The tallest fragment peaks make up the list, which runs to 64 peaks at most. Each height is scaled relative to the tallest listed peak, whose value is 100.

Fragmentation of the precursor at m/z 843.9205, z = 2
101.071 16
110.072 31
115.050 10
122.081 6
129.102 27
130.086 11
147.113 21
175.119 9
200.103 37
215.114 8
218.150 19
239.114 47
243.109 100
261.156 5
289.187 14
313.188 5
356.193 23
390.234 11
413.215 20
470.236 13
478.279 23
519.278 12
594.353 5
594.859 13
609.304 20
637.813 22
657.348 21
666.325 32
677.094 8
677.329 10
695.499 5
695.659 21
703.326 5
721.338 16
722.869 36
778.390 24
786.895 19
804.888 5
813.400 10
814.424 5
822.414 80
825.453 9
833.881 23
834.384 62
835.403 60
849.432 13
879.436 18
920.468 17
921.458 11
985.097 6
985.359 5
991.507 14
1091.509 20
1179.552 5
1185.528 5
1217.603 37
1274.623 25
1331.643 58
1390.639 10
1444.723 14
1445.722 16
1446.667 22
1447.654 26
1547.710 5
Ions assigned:
147.11: y1
218.15: y2
289.19: y3
390.23: y4
519.28: y5
721.34: y7
849.43: y8
920.47: y9
991.51: y10
1217.60: y12
609.30: y12++
1274.62: y13
637.81: y13++
1331.64: y14
666.33: y14++
1444.72: y15
722.87: y15++
786.90: y16++
115.05: b1
243.11: b2
356.19: b3
413.22: b4
470.24: b5
129.10: y1-H2O
130.09: y1-NH3
703.33: y7-H2O
778.39: y16-NH3++
215.11: a2
835.40: prec-NH3++
101.07: immonium Q
1445.72: y15 M+1
Match: [+43.0058]-AQLGGPEAAKSDETAAK, 99%
Modifications: carbamylation on the N-terminus
Elemental formula: C69H115N21O28
Calculated mass: 1685.8220 Da
Mass error: +2.6 ppm
Cleavages seen: 14 of 16
Organism: Homo sapiens
Residues the ladder does not order: P6-E7, S11-D12

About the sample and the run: Material from Homo sapiens was analysed. Recorded for this sample: run type: fraction series; material: ureter tissue; clinical group: healthy; extract: whole tissue protein extract, OFFGel isoelectric focusing prefractionation, tryptic digest; method: Q Exactive, 120 min reversed-phase gradient, DDA; fraction: OFFGel fraction 3. Digestion enzyme: trypsin. MS2 fragmentation method: HCD.